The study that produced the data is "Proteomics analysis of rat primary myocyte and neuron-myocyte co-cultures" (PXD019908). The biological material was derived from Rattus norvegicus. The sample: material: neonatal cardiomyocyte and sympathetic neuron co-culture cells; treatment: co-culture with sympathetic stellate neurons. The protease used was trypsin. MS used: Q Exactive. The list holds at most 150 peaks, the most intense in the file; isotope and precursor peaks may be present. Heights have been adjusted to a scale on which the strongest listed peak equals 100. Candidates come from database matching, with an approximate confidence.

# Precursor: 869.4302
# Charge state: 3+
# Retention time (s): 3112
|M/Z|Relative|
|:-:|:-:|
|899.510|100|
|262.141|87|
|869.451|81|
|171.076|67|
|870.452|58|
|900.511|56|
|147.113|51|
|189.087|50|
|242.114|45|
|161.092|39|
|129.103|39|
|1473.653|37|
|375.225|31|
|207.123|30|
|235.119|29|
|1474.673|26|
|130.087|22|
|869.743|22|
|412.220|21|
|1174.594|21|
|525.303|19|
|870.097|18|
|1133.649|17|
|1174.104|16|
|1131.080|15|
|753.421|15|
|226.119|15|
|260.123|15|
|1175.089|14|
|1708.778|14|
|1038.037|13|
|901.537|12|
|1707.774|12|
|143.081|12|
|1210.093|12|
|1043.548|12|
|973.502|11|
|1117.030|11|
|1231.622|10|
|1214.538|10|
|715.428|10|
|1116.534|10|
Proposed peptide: TSASGEEANSRPSAQPHPSGGLIIDK
Confidence: high
Could also be: nothing close
Theoretical neutral mass: 2605.2732 Da
Cleavages seen: 8 of 25
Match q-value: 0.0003
Measured neutral mass: 2605.269 Da
Order not shown by the fragments: T1-S2, S4-Q15, P16-H17, P18-S19, G20-I23
Marked peaks: y1-H2O (129.103), y1-NH3 (130.087), y1 (147.113), a2 (161.092), b2-H2O (171.076), b2 (189.087), PH-CO internal (207.123), QP internal (226.119), PH internal (235.119), b3-H2O (242.114), b3 (260.123), y2 (262.141), y3 (375.225), PSGGL internal (412.220), PSGGLI internal (525.303), y7 (715.428), y9 (899.510), y9 isotope (900.511), b23 2+ (1116.534), b23 2+ isotope (1117.030), y11 (1133.649), y23 2+ (1174.104), b15 (1473.653), b17 (1707.774), b17 isotope (1708.778)